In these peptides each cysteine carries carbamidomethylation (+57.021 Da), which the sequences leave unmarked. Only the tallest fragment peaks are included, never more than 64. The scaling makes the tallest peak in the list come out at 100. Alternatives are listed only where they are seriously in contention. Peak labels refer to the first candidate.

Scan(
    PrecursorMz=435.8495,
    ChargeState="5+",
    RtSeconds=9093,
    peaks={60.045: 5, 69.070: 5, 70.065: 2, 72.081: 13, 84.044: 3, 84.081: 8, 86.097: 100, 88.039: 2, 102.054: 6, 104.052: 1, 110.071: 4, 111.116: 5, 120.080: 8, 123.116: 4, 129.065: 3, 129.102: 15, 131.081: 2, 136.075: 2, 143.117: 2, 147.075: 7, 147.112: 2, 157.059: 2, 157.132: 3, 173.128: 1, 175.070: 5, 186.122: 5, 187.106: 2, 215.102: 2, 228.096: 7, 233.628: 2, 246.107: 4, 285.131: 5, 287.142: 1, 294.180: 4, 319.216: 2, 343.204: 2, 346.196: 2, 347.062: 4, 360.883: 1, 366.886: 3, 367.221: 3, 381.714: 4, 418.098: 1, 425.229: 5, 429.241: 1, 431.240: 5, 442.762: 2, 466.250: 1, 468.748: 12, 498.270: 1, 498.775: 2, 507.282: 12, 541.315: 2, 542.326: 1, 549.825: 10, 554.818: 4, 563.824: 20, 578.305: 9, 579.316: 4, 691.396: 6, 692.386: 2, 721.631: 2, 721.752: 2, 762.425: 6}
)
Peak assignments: {"147.112": "y1+ +K", "294.180": "y2+ +F", "431.240": "y3+ +H", "578.305": "y4+ +F", "691.396": "y5+ +I", "346.196": "y5++", "762.425": "y6+ +A", "381.714": "y6++", "425.229": "y7++ +S", "468.748": "y8++ +S", "186.122": "b2+ +GK", "429.241": "b4+ +DK", "542.326": "b5+ +L", "442.762": "b8++ +KVD", "507.282": "b9++ +E", "563.824": "b10++ +L", "129.102": "y1-H2O+", "498.270": "b9-H2O++", "498.775": "b9-NH3++", "554.818": "b10-H2O++", "147.075": "internal-SS-CO", "157.059": "internal-SS-H2O", "175.070": "internal-SS", "187.106": "internal-VD-CO", "215.102": "internal-VD", "228.096": "internal-SSA-H2O", "246.107": "internal-SSA", "285.131": "internal-FH", "60.045": "immonium S", "72.081": "immonium V", "84.044": "immonium E-H2O", "84.081": "immonium K-NH3", "86.097": "immonium L/I", "88.039": "immonium D", "102.054": "immonium E", "110.071": "immonium H", "120.080": "immonium F"}
Best candidate: GKDKLKVDELISSAIFHFK (secure, 99%)
Molecular formula: C101H163N25O28; Theoretical neutral mass: 2174.2099 Da; Backbone bonds with an ion: 14 of 18; Order taken from the database: G1-K2, D3-K4, K6-D8

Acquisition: The origin of the sample is Homo sapiens. Conditions of this sample: strain: U2OS; material: cells; method: SILAC labelling, Q Exactive. Proteins were digested with trypsin. Spectra were acquired by HCD fragmentation.